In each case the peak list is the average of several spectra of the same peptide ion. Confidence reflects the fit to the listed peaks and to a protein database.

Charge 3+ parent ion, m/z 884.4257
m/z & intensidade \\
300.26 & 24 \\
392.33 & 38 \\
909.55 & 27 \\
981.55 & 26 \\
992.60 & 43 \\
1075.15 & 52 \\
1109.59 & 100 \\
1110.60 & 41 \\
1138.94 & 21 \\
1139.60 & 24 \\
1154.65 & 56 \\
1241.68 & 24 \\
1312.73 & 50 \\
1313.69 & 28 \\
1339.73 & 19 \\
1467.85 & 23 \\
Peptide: SITEHVEQGQMVSAYGGAGMILMNK
Match confidence: fairly high
Could also be: nothing close
Chemical formula: C112H183N31O37S3
Calculated mass: 2650.2553 Da
Intensity explained: 60%
Bonds covered: 5 of 24
Annotation: b10 at 1109.59 | y11 at 1154.65 | y13 at 1312.73 | b10 isotope at 1110.60 | y3 at 392.33 | y13 isotope at 1313.69 | b9 at 981.55 | b12 at 1339.73

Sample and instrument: The sample derives from Zea mays. MS/MS fragmentation: HCD. Fragment masses are of low resolution, good to about 0.5 m/z.